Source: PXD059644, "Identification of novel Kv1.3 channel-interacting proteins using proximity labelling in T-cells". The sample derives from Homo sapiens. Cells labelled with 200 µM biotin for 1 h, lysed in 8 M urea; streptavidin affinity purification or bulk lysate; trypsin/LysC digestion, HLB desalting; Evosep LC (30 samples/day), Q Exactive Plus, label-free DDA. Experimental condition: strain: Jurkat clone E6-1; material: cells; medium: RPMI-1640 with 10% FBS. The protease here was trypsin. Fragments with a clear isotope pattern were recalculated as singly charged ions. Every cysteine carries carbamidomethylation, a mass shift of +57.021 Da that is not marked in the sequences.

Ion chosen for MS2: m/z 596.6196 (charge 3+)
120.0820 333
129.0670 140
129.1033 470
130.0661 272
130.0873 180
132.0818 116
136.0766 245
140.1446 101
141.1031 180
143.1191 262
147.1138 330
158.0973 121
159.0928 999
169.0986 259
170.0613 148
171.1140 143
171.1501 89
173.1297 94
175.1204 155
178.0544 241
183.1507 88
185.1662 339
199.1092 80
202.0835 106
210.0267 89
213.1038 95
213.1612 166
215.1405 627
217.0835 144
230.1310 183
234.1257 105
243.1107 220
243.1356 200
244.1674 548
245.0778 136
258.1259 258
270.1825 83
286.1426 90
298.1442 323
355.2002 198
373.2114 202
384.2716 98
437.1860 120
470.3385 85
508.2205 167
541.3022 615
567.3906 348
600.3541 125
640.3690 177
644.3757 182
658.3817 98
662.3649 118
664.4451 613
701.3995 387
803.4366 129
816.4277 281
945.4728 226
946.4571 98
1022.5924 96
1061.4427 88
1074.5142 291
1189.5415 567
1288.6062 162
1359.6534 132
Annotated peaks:
* 129.1033 = y1-H2O
* 130.0873 = y1-NH3
* 147.1138 = y1
* 159.0928 = W immonium
* 215.1405 = a2
* 243.1356 = b2
* 286.1426 = internal-AVD
* 355.2002 = y3-H2O
* 373.2114 = y3
* 600.3541 = y5
* 701.3995 = y6
* 816.4277 = y7
* 945.4728 = y8
* 1074.5142 = y9
* 1189.5415 = y10
* 1288.6062 = y11
* 1359.6534 = y12
Top hit: LEWAVDEEDTARPEK, 99%
Modified residues: none | Matched intensity: 38% | Bonds covered: 11 of 14 | Protein match: PH and SEC7 domain-containing protein 4 (PSD4, Q8NDX1) | Stretches of unproven order: L1-E2, A11-R12, P13-E14